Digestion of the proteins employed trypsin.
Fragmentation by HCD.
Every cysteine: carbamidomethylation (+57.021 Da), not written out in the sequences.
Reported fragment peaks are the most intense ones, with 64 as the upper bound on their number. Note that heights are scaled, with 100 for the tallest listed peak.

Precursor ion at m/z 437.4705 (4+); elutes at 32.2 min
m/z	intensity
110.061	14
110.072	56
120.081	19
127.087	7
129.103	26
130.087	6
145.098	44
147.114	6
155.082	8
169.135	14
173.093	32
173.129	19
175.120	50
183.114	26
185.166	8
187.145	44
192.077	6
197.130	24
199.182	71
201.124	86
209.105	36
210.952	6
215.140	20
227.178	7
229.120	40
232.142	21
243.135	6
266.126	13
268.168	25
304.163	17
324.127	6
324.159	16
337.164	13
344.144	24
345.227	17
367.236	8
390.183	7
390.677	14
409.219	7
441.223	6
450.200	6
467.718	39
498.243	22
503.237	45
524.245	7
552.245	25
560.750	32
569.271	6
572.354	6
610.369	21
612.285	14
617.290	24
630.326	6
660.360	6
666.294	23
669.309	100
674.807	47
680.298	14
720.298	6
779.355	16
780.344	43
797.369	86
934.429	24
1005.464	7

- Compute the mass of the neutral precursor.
  Mass (neutral) 1745.853 Da, computed as (m/z − 1.00728) × 4.

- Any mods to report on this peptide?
  No.

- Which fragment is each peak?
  {"175.12": "y1", "304.16": "y2", "441.22": "y3", "498.24": "y4", "612.29": "y5", "669.31": "y6", "797.37": "y7", "934.43": "y8", "467.72": "y8^2", "1005.46": "y9", "503.24": "y9^2", "560.75": "y10^2", "617.29": "y11^2", "674.81": "y12^2", "173.09": "b2", "779.36": "y7-18", "780.34": "y7-17", "390.18": "y7-18^2", "390.68": "y7-17^2", "666.29": "y12-17^2", "155.08": "b2-18", "268.17": "b3-18", "145.10": "a2", "187.15": "internal-TI-28", "197.13": "internal-TI-18", "199.18": "internal-II-28", "201.12": "internal-ID-28", "209.11": "internal-AH", "215.14": "internal-TI", "227.18": "internal-II", "229.12": "internal-ID", "266.13": "internal-HQ", "337.16": "internal-AHQ", "344.14": "internal-DLD", "110.07": "Imm-H"}

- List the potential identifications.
  1. ATIIDLDAHQGNGHER	confident, 99%

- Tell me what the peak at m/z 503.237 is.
  The signal at m/z 503.237 corresponds to y9^2, namely the last 9 residues (AHQGNGHER), charge 2+.